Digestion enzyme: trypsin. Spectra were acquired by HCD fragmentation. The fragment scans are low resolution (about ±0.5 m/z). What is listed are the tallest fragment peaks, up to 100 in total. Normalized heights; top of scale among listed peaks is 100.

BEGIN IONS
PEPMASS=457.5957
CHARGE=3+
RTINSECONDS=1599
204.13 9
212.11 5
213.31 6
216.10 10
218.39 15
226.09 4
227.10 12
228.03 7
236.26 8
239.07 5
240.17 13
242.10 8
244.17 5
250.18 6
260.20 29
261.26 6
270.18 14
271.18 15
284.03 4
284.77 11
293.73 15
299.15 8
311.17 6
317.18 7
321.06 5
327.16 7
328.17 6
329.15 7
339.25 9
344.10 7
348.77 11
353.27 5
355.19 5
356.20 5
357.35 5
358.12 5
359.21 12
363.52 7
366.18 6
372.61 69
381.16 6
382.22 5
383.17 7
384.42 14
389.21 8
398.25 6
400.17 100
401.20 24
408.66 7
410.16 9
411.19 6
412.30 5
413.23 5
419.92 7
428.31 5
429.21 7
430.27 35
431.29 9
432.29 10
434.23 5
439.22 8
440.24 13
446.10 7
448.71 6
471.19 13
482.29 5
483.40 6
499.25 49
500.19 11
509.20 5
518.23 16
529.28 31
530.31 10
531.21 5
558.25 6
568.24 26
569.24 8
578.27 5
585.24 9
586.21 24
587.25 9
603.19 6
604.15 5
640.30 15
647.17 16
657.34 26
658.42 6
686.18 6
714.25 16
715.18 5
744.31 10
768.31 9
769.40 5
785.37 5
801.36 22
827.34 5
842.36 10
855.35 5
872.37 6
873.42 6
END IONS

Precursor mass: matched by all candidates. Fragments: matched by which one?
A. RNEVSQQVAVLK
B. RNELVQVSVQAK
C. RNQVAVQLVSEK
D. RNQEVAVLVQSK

Option A, RNEVSQQVAVLK.

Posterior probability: 0.99
What each peak is:
* 260.20 = y2
* 271.18 = b2
* 293.73 = b5^2
* 329.15 = y6^2
* 348.77 = b6-H2O^2
* 359.21 = y3
* 383.17 = b3-NH3
* 400.17 = b3
* 401.20 = b3 isotope
* 430.27 = y4
* 431.29 = y4 isotope
* 471.19 = b8^2 or a4
* 499.25 = b4
* 500.19 = b4 isotope
* 529.28 = y5
* 530.31 = y5 isotope
* 568.24 = b5-H2O
* 586.21 = b5
* 587.25 = b5 isotope
* 657.34 = y6
* 658.42 = y6 isotope
* 714.25 = b6
* 715.18 = b6 isotope
* 785.37 = y7
* 842.36 = b7